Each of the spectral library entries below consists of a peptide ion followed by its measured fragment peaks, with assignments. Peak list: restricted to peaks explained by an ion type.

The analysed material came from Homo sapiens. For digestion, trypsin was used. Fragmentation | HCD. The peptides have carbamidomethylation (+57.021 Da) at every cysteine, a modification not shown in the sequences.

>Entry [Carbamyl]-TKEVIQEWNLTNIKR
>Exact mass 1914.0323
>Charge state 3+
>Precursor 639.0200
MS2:
158.0923=5 [y1-17]
159.0921=100 [imm(W)]
175.1194=46 [y1]
197.1291=12 [internal LT-18]
200.1400=5 [y3-17(2+)]
201.1230=15 [internal EV-28]
215.1392=26 [internal LT]
229.1180=21 [internal EV]
240.0976=5 [internal QE-18]
242.1497=15 [internal IQ]
258.1094=14 [internal QE]
273.1555=5 [b2]
301.1305=5 [internal WN]
303.2134=10 [y2]
371.1939=13 [internal IQE]
384.1876=10 [b3-18]
402.2003=10 [b3]
416.3002=5 [y3]
483.2643=11 [b4-18]
501.2684=12 [b4]
530.3422=28 [y4]
596.3463=12 [b5-18]
614.3607=13 [b5]
631.3896=88 [y5]
634.3285=5 [b10-17(2+)]
642.3483=5 [y10-18(2+)]
642.8461=11 [y10-17(2+)]
744.4756=43 [y6]
841.4938=16 [y7-17]
858.5170=58 [y7]
871.4575=5 [b7]
1027.5685=10 [y8-17]
1044.5950=28 [y8]
1173.6359=23 [y9]
1301.6941=11 [y10]
Assignment confidence: 99%

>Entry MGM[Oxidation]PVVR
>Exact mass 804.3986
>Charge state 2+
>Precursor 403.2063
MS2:
70.0657=43 [imm(P)]
72.0813=54 [imm(V)]
104.0530=72 [imm(M)]
112.0873=6 [imm(R-17)]
158.0921=7 [y1-17]
161.0739=9 [a2]
175.1186=49 [y1]
189.0689=25 [b2]
235.6576=12 [y4(2+)]
272.1067=14 [b3-64]
277.1761=15 [y5-64(2+)]
309.1740=9 [y5(2+)]
336.1036=18 [b3]
371.2052=24 [prec-64(2+)]
453.2838=3 [y4-17]
470.3078=100 [y4]
610.3671=13 [y6-64]
617.3418=3 [y5]
674.3601=17 [y6]
Assignment confidence: 90%